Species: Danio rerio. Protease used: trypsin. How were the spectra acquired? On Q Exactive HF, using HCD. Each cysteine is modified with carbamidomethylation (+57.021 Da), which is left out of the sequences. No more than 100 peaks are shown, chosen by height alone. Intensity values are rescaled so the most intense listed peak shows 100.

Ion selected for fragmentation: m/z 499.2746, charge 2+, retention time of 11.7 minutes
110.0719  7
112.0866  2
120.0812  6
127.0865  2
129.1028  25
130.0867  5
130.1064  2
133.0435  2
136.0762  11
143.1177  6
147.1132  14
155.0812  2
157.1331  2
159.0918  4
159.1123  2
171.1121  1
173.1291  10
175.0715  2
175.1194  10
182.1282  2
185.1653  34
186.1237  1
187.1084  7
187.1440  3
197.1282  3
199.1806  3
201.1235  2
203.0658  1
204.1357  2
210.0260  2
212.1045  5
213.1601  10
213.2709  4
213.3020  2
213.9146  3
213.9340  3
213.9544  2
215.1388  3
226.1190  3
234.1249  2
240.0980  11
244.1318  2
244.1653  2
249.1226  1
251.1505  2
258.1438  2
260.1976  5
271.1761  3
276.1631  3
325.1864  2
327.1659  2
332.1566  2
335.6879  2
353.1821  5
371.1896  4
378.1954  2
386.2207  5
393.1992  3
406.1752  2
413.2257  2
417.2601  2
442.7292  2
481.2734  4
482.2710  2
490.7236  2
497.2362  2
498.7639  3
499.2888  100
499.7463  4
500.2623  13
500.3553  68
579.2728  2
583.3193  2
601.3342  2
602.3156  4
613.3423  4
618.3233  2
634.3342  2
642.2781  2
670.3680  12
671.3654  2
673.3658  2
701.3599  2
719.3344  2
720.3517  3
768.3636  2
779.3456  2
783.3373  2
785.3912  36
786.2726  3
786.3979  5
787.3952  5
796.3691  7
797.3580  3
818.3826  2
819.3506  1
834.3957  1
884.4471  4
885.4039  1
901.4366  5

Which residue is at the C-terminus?
Arginine, written R.

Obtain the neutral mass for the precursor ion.
996.535 Da, found by subtracting 1.00728 from the m/z and multiplying the difference by 2.

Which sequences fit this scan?
LVDGLSHTR
Assignment confidence: 99%

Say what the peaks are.
175.1194 y1, 276.1631 y2, 413.2257 y3, 613.3423 y5, 670.3680 y6, 335.6879 y6++, 785.3912 y7, 393.1992 y7++, 884.4471 y8, 442.7292 y8++, 213.1601 b2, 327.1659 y6-NH3++, 768.3636 y7-NH3, 185.1653 a2, 258.1438 internal-GLS, 110.0719 immonium H, 112.0866 immonium R-NH3, 671.3654 y6 13C, 786.3979 y7 13C

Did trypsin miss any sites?
None were missed.

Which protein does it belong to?
Myb-binding protein 1A-like protein (mybbp1a, Q6DRL5), residues 76 to 84.

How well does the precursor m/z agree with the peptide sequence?
Taking 499.2749 as the calculated m/z, the error equals -0.6 ppm.

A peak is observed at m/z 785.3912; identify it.
mz=785.3912; ion=y7; description=the last 7 residues (DGLSHTR), charge 1+